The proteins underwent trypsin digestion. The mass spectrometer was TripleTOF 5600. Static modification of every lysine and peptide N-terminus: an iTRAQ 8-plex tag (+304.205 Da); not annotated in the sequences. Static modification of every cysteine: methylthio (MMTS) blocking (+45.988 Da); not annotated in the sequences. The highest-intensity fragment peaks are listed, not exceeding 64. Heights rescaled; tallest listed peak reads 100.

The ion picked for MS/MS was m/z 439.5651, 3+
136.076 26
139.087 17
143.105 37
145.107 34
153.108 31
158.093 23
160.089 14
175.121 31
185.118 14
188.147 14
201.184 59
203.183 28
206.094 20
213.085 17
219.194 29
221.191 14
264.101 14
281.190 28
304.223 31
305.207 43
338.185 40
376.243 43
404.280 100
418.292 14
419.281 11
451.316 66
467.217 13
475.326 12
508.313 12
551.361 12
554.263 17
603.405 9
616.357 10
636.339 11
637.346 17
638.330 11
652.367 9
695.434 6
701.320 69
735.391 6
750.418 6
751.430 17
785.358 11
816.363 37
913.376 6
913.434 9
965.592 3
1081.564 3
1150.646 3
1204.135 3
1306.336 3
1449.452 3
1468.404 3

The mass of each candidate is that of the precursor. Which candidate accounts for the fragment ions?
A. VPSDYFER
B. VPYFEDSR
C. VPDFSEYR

Option C. How many b and y ions match? 3 for A, 3 for B and 8 for C.

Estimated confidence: 99%
Interpreted peaks: 175.121: y1 | 338.185: y2 | 467.217: y3 | 554.263: y4 | 701.320: y5 | 816.363: y6 | 404.280: b1 | 616.357: b3 | 158.093: y1-NH3 | 136.076: imm. Y